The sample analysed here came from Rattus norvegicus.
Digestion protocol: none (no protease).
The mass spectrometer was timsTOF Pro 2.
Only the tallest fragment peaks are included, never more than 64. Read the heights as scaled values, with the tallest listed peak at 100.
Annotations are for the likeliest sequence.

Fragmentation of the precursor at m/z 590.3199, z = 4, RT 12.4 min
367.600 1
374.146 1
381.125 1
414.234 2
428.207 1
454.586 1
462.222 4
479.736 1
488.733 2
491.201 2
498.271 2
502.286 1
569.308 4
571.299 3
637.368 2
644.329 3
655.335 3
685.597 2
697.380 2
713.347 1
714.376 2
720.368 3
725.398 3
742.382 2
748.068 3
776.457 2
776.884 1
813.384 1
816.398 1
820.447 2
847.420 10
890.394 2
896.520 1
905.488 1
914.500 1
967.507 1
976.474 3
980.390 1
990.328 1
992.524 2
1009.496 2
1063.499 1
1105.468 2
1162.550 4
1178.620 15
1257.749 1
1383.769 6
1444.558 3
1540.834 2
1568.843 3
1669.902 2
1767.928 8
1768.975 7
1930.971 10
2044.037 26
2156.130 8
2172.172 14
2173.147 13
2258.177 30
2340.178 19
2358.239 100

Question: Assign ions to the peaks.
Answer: 462.222 is y4, 847.420 is y8, 976.474 is y9 +E, 488.733 is y9²⁺, 1930.971 is y17, 644.329 is y17³⁺, 2044.037 is y18 +L, 2172.172 is y19 +K, 1568.843 is b14, 820.447 is b15²⁺ +A, 479.736 is y9-H2O²⁺, 1540.834 is a14, 2358.239 is p, 2173.147 is y19 13C

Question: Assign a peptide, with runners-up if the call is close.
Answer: VSKLAKREEVLEEGAKEARSE - very strong, 99%

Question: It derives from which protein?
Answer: Microtubule-associated protein 1A (Map1a, P34926), residues 331 to 351 (other genes whose proteins hold it: 2).

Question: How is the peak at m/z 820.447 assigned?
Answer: That peak, m/z 820.447, is b15²⁺: the first 15 residues (VSKLAKREEVLEEGA), charge 2+.

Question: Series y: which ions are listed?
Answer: y4, y8, y9, y17, y18 and y19.